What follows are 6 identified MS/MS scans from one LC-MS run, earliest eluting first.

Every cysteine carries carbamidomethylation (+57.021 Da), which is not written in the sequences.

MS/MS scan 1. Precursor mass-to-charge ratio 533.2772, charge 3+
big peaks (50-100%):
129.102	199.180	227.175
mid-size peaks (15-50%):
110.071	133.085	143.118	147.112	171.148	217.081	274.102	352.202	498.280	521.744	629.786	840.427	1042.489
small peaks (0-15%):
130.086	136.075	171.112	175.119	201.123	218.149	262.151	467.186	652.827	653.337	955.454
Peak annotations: 175.119: y1 +R, 262.151: y2 +S, 498.280: y4 +HV, 840.427: y8, 955.454: y9 +D, 1042.489: y10 +S, 521.744: y10(2+), 629.786: y12(2+) +SE, 227.175: b2 +LL, 199.180: a2, 201.123: int. LS, 217.081: int. SE, 110.071: Imm-H
Matches: {"LLLSESDGGEVHVSR": "firm, 99%"}

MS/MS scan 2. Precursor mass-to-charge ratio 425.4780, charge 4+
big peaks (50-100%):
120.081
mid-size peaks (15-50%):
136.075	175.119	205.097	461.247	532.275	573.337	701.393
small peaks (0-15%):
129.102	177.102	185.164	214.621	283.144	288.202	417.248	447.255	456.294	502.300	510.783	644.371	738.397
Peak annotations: 175.119: y1 +R, 288.202: y2 +L, 417.248: y3 +E, 532.275: y4 +D, 461.247: b8(2+), 510.783: b9(2+) +V, 120.081: Imm-F
Matches: {"ERKGEHLAVFDELR": "good, 90%"}
Probably mixed in: FGAADVLR, charge 2, m/z 424.73; its peaks: 205.097: b2, 502.300: y4, 573.337: y5, 644.371: y6, 701.393: y7

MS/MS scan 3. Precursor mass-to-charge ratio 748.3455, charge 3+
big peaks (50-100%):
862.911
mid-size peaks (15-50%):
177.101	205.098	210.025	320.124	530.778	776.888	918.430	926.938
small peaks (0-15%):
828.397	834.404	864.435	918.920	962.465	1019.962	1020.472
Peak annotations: 530.778: y10(2+), 776.888: y14(2+), 834.404: y15(2+) +D, 862.911: y16(2+) +G, 926.938: y17(2+) +Q, 962.465: y18(2+) +A, 1019.962: y19(2+) +D, 205.098: b2 +GF, 320.124: b3 +D, 918.430: y17-NH3(2+), 177.101: a2, 1020.472: y19(2+) M+1
Matches: {"GFDAQGDTYLDGVRDTGAQTR": "good, 90%"}

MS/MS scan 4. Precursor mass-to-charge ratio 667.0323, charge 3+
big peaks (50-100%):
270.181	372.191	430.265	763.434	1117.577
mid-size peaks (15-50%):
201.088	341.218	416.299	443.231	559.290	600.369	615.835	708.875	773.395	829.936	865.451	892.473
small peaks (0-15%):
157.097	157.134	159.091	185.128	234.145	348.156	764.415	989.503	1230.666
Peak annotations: 416.299: y3 +LRK, 1117.577: y10, 559.290: y10(2+), 1230.666: y11 +L, 615.835: y11(2+), 708.875: y12(2+) +W, 773.395: y13(2+) +E, 829.936: y14(2+) +I, 865.451: y15(2+) +A, 157.097: b2 +GV, 270.181: b3 +L, 341.218: b4 +A, 157.134: int. LA-CO, 185.128: int. LA, 159.091: Imm-W
Matches: {"GVLAIEWLGACQGLDLRK": "firm, 99%"}

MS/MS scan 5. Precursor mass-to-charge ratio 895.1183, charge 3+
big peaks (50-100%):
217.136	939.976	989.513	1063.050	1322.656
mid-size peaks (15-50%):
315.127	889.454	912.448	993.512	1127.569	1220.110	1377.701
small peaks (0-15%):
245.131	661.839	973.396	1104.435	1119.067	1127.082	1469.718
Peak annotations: 993.512: y9, 1377.701: y13, 889.454: y17(2+), 939.976: y18(2+) +T, 989.513: y19(2+) +V, 1063.050: y20(2+) +F, 1127.082: y21(2+) +Q, 1220.110: y23(2+) +GE, 245.131: b2 +LM, 217.136: a2, 315.127: int. GEQ
Matches: {"LMGEQFVTGETIAEALANASRFEAK": "good, 90%"}

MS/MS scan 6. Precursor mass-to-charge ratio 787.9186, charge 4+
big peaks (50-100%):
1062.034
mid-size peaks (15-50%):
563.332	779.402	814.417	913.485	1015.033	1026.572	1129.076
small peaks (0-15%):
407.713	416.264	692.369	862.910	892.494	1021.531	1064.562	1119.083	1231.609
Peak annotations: 416.264: y4, 563.332: y5 +F, 692.369: y6 +E, 779.402: y7 +S, 892.494: y8 +L, 1021.531: y9 +E, 1062.034: y19(2+), 814.417: b7, 407.713: b7(2+), 913.485: b8 +V, 1026.572: b9 +L, 1015.033: b18(2+), 1064.562: b19(2+) +V, 1129.076: b20(2+) +E
Matches: {"RAIACLEVLPASEYRDALVELSEFAVAR": "good, 90%"}

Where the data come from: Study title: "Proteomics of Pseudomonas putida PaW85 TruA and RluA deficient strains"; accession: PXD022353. The sample was prepared from Pseudomonas putida KT2440. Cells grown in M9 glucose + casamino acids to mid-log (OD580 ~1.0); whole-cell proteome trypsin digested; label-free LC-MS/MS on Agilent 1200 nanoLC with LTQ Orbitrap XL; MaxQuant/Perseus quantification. The sample: strain: PaW85 (KT2440 isogenic); material: whole cells; genotype: wild type; medium: M9 glucose + casamino acids; time: mid-log phase. Proteins were subjected to digestion with trypsin. Analysis was carried out on LTQ Orbitrap XL.